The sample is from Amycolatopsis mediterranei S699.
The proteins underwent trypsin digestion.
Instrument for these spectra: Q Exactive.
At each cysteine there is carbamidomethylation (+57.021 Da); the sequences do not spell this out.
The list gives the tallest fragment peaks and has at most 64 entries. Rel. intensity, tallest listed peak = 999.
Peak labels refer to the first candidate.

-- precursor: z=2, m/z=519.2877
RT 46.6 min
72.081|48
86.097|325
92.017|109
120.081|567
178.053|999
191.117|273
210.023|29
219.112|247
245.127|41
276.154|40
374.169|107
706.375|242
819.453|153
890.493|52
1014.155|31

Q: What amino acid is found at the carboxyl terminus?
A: Lysine, symbol K.

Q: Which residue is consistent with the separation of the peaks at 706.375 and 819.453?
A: The residue matching the gap of 113.078 is leucine or isoleucine (L/I), residue mass 113.084.

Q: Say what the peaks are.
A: 276.154: y2 +EK | 706.375: y6 | 819.453: y7 +I | 890.493: y8 +A | 219.112: b2 +FA | 191.117: a2 | 245.127: internal PF | 374.169: internal PFE | 72.081: V immonium | 86.097: L/I immonium | 120.081: F immonium

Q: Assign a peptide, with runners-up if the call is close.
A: FAISVPFEK - confident